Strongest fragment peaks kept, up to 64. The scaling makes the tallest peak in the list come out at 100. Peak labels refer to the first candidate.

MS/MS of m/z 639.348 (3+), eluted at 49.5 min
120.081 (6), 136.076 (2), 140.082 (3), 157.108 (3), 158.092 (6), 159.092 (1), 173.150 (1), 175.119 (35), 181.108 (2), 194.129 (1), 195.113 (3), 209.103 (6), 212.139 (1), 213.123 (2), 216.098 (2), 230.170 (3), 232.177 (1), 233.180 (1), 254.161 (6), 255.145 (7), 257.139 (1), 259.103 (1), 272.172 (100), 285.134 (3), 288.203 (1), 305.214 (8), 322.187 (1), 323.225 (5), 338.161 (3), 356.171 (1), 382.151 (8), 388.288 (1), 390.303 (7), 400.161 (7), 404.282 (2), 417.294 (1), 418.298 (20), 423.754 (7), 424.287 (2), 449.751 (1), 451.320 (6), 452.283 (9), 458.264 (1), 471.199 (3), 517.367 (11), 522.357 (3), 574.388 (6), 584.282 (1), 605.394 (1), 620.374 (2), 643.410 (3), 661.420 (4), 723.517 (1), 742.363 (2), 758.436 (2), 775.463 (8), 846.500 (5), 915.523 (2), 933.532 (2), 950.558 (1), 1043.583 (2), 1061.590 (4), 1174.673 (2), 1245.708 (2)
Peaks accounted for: y1 +R (175.119); y2 +P (272.172); y6 (742.363); b1 +[TMTpro]-I (418.298); b2 +V (517.367); b3 +G (574.388); b4 +S (661.420); b5 +N (775.463); b6 +A (846.500); b7 +S (933.532); b8 +Q (1061.590); b9 +L (1174.673); b10 +A (1245.708); y1-H2O (157.108); y1-NH3 (158.092); y2-H2O (254.161); y2-NH3 (255.145); b4-H2O (643.410); b5-NH3 (758.436); b7-H2O (915.523); b8-H2O (1043.583); a1 (390.303); int(AH-CO) (181.108); int(AH) (209.103); int(SQ) (216.098); int(HF-CO) (257.139); int(GSN) (259.103); int(HF) (285.134); int(LAH) (322.187); int(AHF) (356.171); int(HFD) (400.161); int(AHFD) (471.199); F immonium (120.081); cleaved tag (305.214)
Top candidate: [TMTpro]-IVGSNASQLAHFDPR
Match confidence: near certain, 99%
Mods: a TMTpro tag on the N-terminus; Cleavages seen: 12 of 14; Protein match: Glycerol-3-phosphate dehydrogenase [NAD(+)], cytoplasmic (Gpd1, O35077); Protein's organism: Rattus norvegicus

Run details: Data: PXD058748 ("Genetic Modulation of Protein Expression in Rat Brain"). The sample derives from Rattus norvegicus. The sample: material: whole brain. The proteins underwent trypsin digestion. The instrument in this experiment was Orbitrap Fusion; ions were fragmented by HCD.